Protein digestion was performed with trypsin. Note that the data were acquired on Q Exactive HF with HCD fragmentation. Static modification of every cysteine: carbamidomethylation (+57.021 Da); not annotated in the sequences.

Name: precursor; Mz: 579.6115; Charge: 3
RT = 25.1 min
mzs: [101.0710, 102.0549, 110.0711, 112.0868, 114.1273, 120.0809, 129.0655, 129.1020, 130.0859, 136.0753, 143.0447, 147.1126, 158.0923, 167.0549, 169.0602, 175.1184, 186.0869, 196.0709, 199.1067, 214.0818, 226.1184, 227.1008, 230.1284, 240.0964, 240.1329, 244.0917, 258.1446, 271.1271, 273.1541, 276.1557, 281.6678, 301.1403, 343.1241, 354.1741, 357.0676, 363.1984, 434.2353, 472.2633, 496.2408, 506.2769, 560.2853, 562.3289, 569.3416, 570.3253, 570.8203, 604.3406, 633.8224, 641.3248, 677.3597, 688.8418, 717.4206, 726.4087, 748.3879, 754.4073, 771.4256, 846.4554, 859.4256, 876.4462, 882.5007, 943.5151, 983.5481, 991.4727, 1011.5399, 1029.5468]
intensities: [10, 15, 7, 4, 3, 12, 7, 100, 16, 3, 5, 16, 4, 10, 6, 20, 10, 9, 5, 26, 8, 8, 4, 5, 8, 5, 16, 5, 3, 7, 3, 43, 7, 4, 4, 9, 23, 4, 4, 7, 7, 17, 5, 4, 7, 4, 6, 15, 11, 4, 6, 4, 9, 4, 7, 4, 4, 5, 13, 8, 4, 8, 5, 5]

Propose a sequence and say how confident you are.
1) [Formyl]-NAEQFKDQADKASTR | 0.85
2) another sequence or form | 0.15

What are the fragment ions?
175.1184 (y1), 363.1984 (y3), 434.2353 (y4), 562.3289 (y5), 281.6678 (y5²⁺), 677.3597 (y6), 748.3879 (y7), 876.4462 (y8), 991.4727 (y9), 496.2408 (y9²⁺), 560.2853 (y10²⁺), 633.8224 (y11²⁺), 143.0447 (b1), 214.0818 (b2), 343.1241 (b3), 158.0923 (y1-NH3), 273.1541 (y5-NH3²⁺), 859.4256 (y8-NH3), 688.8418 (y12-H2O²⁺), 196.0709 (b2-H2O), 186.0869 (a2), 101.0710 (imm Q), 102.0549 (imm E), 112.0868 (imm R-NH3), 120.0809 (imm F)

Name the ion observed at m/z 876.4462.
m/z 876.4462: y8, the last 8 residues (QADKASTR), charge 1+.

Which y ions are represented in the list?
y1, y3, y4, y5, y6, y7, y8, y9, y10 and y11.

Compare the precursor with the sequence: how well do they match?
The theoretical value, m/z 579.6115, yields a relative error of +0.1 ppm.

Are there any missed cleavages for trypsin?
2 found, after K6 and K11.